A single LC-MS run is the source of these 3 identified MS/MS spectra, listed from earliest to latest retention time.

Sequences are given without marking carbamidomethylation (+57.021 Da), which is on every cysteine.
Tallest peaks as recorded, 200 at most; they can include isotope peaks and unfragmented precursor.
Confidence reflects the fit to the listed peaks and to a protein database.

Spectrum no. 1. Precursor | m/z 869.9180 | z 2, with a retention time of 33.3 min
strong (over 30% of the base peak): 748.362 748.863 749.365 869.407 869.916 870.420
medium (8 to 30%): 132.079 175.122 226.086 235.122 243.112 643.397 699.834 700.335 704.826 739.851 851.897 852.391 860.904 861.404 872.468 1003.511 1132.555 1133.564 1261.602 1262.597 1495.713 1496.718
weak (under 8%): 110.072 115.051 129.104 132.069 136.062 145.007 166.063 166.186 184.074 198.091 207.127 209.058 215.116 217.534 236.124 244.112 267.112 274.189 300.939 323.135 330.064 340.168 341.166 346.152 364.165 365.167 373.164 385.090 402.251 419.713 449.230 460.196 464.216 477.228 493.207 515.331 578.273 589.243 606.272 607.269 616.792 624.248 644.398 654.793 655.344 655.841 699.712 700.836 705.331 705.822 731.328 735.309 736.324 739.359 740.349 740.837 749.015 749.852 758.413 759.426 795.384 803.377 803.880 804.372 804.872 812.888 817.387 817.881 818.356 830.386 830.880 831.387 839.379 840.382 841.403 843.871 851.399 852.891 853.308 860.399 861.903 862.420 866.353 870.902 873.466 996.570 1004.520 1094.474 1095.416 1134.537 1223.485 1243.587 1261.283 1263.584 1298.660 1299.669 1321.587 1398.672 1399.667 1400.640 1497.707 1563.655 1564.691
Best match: NQPHEEMNDQLQVR with an M+1 precursor, almost certain
Modified residues: none
Chemical formula: C70H112N24O26S
Bond coverage: 12 of 13
Taxon: Brochothrix thermosphacta
Ion assignments:
y1 175.122
y2 274.189
y3 402.251
y4 515.331
y5 643.397
y6 758.413
y7 872.468
y8 1003.511
y9 1132.555
y10 1261.602
y11 1398.672
y11++ 699.834
y12 1495.713
y12++ 748.362
b2 243.112
b3 340.168
b4 477.228
b5 606.272
b6 735.309
b7 866.353
b9 1095.416
b10 1223.485
y10-H2O 1243.587
y12-H2O++ 739.359
y12-NH3++ 739.851
y13-H2O++ 803.377
y13-NH3++ 803.880
b2-NH3 226.086
b3-NH3 323.135
b4-NH3 460.196
b5-NH3 589.243
a2 215.116
a4 449.230
a5 578.273
precursor-H2O++ 860.399
precursor-NH3++ 860.904
precursor++ 869.407
PH-CO internal 207.127
PH internal 235.122
HE internal 267.112
PHE-H2O internal 346.152
PHE internal 364.165
PHEE internal 493.207
PHEEM internal 624.248
imm(H) 110.072
PH internal 13C 236.124
PHE internal 13C 365.167
y5 13C 644.398
y11++ 13C 700.335
y11++ 13C2 700.836
y12-NH3++ 13C 740.349
y12++ 13C 748.863
y12++ 13C2 749.365
precursor-NH3++ 13C 861.404
precursor-NH3++ 13C2 861.903
precursor++ 13C 869.916
precursor++ 13C2 870.420
y7 13C 873.466
y8 13C 1004.520
y9 13C 1133.564
y10 13C 1262.597
y11 13C 1399.667
y12 13C 1496.718

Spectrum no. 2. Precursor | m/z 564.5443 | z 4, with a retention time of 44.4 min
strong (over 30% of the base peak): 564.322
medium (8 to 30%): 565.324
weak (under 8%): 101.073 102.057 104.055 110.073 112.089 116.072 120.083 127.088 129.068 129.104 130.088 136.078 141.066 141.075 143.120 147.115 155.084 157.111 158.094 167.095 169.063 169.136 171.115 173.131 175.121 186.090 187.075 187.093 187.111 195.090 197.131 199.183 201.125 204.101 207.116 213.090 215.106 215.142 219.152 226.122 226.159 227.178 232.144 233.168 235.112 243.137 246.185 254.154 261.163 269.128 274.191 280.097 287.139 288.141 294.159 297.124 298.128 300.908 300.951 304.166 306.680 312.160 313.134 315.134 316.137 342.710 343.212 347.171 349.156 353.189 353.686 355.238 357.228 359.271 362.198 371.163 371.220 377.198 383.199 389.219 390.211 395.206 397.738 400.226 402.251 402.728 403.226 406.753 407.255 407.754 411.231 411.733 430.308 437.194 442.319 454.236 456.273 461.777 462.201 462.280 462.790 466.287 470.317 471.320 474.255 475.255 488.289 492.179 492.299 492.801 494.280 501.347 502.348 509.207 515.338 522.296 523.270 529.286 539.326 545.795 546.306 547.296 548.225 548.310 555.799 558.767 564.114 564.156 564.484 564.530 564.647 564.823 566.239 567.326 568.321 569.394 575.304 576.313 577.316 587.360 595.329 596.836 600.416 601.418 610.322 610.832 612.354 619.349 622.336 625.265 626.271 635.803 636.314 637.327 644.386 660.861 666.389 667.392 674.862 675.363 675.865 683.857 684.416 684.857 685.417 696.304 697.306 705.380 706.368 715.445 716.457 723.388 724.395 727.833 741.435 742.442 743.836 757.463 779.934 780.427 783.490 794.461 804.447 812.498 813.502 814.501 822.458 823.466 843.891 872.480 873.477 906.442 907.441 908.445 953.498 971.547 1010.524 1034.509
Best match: RLSIVDVENGHQPLAYDDGR with an M+1 precursor, almost certain
Modified residues: none
Chemical formula: C96H152N30O33
Bond coverage: 13 of 19
Taxon: Brochothrix thermosphacta
Ion assignments:
y1 175.121
y2 232.144
y3 347.171
y4 462.201
y5 625.265
y5++ 313.134
y6 696.304
y8 906.442
y9 1034.509
b3 357.228
b4 470.317
b6 684.416
b6++ 342.710
b7 783.490
b11++ 610.832
b12++ 674.862
b13++ 723.388
b14++ 779.934
y1-H2O 157.111
y1-NH3 158.094
y13-NH3++ 727.833
b2-NH3++ 127.088
a4 442.319
NGHQ internal 437.194
imm(Q) 101.073
imm(E) 102.057
imm(H) 110.073
imm(R-NH3) 112.089
imm(Y) 136.078
b6++ 13C 343.212
b4 13C 471.320
y5 13C 626.271
b12++ 13C 675.363
b12++ 13C2 675.865
b6 13C 685.417
y6 13C 697.306
y8 13C 907.441
y8 13C2 908.445

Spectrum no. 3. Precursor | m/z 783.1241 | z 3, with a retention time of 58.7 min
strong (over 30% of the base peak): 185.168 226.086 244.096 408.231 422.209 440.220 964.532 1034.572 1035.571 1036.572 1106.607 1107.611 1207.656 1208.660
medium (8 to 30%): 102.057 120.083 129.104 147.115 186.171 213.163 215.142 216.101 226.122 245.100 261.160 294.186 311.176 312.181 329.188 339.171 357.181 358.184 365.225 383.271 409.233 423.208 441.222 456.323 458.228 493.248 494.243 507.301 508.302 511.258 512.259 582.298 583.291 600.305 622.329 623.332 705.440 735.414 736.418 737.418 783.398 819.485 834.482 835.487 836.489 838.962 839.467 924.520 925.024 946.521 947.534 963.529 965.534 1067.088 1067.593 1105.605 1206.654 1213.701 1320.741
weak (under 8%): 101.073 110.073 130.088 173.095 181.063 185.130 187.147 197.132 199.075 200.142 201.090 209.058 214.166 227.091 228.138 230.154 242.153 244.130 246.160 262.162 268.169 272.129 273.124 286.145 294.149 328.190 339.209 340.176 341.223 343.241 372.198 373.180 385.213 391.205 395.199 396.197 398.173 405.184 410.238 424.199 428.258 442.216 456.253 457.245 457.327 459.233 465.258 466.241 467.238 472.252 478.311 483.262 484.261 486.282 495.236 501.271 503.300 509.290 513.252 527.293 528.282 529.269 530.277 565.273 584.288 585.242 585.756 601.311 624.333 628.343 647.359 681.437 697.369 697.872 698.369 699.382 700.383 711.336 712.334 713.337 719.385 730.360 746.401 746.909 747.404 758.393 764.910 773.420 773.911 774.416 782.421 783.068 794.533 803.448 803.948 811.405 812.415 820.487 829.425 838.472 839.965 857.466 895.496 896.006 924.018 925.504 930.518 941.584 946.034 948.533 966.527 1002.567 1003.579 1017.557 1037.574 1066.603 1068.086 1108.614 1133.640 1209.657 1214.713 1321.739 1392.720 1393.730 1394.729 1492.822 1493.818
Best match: TKLLPQLFSGQVSQNGGLIAFK with an M+1 precursor, highly likely
Modified residues: none
Chemical formula: C108H176N28O30
Bond coverage: 15 of 21
Ion assignments:
y1 147.115
y2 294.186
y3 365.225
y4 478.311
y7 705.440
y8 819.485
y9 947.534
y10 1034.572
y11 1133.640
y18++ 946.034
y19++ 1002.567
b2 230.154
b3 343.241
b4 456.323
b6 681.437
b6++ 341.223
b7 794.533
b8 941.584
b11 1213.701
y1-H2O 129.104
y1-NH3 130.088
y9-NH3 930.518
y10-NH3 1017.557
imm(Q) 101.073
imm(F) 120.083
b4 13C 457.327
y8 13C 820.487
y9 13C 948.533
y10 13C 1035.571
y10 13C2 1036.572
y10 13C3 1037.574
b11 13C 1214.713

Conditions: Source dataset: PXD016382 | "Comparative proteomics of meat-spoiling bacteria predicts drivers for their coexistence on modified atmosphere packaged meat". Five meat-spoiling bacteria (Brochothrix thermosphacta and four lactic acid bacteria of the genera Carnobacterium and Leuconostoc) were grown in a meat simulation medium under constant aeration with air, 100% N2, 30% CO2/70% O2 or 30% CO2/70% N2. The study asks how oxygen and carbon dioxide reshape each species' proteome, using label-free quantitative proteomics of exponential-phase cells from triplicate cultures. Recorded for this sample: material: bacterial cells; medium: meat simulation medium; time: exponential growth phase. enzyme=trypsin. MS instrument: Q Exactive HF-X | fragmentation: HCD.